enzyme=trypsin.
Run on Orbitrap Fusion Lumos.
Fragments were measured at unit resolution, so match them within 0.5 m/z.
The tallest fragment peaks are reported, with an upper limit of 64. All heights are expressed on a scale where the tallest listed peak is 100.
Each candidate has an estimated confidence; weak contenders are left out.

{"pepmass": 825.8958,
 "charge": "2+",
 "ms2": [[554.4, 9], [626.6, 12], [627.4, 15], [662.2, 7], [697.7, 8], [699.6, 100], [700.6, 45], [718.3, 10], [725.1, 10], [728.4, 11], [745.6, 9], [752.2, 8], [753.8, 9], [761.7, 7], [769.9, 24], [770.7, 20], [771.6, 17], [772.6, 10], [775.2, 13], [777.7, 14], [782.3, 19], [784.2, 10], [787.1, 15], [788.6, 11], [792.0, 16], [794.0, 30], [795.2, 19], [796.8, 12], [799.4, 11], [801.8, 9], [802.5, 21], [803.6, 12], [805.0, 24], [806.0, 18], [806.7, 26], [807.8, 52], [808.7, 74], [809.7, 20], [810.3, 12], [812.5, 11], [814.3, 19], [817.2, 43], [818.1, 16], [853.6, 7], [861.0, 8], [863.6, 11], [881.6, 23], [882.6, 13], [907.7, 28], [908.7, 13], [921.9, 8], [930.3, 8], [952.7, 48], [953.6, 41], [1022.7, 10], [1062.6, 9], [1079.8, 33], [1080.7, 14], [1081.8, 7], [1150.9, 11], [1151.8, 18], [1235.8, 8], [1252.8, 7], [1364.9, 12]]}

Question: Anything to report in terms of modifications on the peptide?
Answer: Yes, the peptide is modified: acetylation on the N-terminus.

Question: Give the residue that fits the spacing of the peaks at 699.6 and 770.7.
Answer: For a gap of 71.1, the match is alanine (A), with residue mass 71.0.

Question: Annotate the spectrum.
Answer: y6+ at 699.6, y7+ +A at 770.7, y8+ +H at 907.7, y9+ +D at 1022.7, y10+ +G at 1079.8, y11+ +A at 1150.9, y12++ +T at 626.6, y13++ +A at 662.2, b9+ at 881.6, b10+ +A at 952.7, b6-H2O+ at 554.4, b9-H2O+ at 863.6, a9+ at 853.6, precursor-H2O++ at 817.2, y6+ isotope at 700.6, b9+ isotope at 882.6, y8+ isotope at 908.7, y10+ isotope at 1080.7

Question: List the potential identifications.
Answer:
1) [Acetyl]-ASQATAGDHAPGQELR: 99%

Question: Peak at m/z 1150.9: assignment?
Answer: The ion y11+ accounts for m/z 1150.9: the last 11 residues (AGDHAPGQELR), charge 1+.

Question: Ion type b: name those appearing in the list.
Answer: b9 and b10.

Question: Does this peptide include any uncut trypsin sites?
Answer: No missed cleavages.

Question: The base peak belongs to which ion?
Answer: m/z 699.6 corresponds to y6+, i.e. the last 6 residues (PGQELR), charge 1+.